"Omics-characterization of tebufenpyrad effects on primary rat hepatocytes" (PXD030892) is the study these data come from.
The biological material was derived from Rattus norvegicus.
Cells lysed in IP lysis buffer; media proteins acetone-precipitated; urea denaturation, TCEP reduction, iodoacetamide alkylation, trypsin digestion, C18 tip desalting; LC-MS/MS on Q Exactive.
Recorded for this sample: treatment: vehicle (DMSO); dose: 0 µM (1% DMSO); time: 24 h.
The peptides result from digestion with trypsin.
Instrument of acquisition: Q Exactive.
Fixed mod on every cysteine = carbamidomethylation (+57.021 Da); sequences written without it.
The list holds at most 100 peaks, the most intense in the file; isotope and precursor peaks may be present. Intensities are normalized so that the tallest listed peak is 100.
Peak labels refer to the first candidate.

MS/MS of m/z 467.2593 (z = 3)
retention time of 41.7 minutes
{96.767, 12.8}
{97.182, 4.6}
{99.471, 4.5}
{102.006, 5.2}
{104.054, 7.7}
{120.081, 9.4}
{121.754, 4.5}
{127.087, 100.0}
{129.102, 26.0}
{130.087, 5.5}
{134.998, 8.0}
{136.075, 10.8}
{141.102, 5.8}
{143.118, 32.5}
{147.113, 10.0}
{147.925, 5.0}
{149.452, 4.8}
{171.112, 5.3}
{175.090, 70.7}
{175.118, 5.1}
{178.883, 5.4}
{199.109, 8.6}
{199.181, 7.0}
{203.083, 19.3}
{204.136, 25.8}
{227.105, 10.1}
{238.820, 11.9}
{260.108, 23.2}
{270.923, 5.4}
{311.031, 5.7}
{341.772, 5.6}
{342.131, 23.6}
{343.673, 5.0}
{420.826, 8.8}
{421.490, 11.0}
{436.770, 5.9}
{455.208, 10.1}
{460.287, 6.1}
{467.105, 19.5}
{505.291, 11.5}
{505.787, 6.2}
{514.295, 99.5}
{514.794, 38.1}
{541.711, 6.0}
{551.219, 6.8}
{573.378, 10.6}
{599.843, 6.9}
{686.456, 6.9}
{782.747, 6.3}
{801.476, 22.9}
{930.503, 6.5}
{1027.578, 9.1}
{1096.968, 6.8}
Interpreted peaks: 147.113: y1 +K | 204.136: y2 +G | 460.287: y4 +QK | 573.378: y5 +I | 686.456: y6 +L | 801.476: y7 +D | 1027.578: y9 +PE | 514.295: y9++ | 203.083: b2 +AM | 260.108: b3 +G | 129.102: y1-H2O | 130.087: y1-NH3 | 505.291: y9-H2O++ | 175.090: a2 | 143.118: int GL-CO | 171.112: int GL | 199.109: int PE-CO | 227.105: int PE | 342.131: int PED | 104.054: imm M | 514.794: y9++ iso1
Suggested sequence: AMGLPEDLIQKGK
Confidence: 0.99
Theoretical neutral mass: 1398.7541 Da; Error: +1.4 ppm; Cleavages seen: 9 of 12; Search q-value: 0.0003; Species: Rattus norvegicus